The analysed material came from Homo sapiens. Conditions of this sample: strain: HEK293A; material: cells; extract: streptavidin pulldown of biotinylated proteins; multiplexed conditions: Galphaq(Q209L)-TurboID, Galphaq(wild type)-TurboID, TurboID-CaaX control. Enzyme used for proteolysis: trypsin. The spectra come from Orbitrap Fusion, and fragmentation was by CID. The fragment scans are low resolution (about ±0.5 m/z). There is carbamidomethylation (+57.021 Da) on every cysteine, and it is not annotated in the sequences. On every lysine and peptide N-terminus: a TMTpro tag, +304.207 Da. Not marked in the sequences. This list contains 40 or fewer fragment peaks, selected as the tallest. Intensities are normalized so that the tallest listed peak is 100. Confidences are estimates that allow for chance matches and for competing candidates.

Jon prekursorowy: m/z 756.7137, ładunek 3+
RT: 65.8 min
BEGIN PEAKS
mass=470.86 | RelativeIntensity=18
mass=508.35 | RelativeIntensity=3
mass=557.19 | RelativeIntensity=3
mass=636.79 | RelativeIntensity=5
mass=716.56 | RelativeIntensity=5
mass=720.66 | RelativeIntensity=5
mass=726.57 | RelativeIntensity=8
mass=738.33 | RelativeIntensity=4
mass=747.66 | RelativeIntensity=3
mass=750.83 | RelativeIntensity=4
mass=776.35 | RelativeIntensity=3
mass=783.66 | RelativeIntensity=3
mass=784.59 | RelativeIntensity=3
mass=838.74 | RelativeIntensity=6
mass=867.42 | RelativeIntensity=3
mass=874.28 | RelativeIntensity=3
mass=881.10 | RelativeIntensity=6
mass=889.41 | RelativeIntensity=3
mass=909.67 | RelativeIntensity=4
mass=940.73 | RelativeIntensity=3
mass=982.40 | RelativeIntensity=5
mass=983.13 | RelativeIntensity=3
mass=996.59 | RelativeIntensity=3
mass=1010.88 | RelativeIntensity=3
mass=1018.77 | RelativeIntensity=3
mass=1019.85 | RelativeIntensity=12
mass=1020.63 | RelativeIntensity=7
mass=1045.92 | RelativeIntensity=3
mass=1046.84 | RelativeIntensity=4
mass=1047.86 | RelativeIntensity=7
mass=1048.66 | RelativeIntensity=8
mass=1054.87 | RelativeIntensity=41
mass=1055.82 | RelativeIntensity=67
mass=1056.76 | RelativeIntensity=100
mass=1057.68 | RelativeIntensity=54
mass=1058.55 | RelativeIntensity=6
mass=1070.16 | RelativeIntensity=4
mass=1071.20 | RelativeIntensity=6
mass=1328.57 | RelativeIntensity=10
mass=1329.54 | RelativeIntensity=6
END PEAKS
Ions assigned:
- 508.35: y2 +GK
- 940.73: y3 +K
- 470.86: y3++
- 1055.82: y4 +D
- 867.42: b6
- 996.59: b7 +E
- 1328.57: b10 +CGD
- 881.10: b11++ +K
- 909.67: b12++ +G
- 750.83: prec-H2O+++
- 1329.54: b10 M+1
Assignment: GCAGGCECGDKGK 99%
Modified residues: only the fixed ones
Precursor error: -3.8 ppm
Share of listed intensity explained: 29%
Taxon: Homo sapiens
Measured neutral mass: 2267.119 Da
Residues the ladder does not order: G1-C6, C8-G9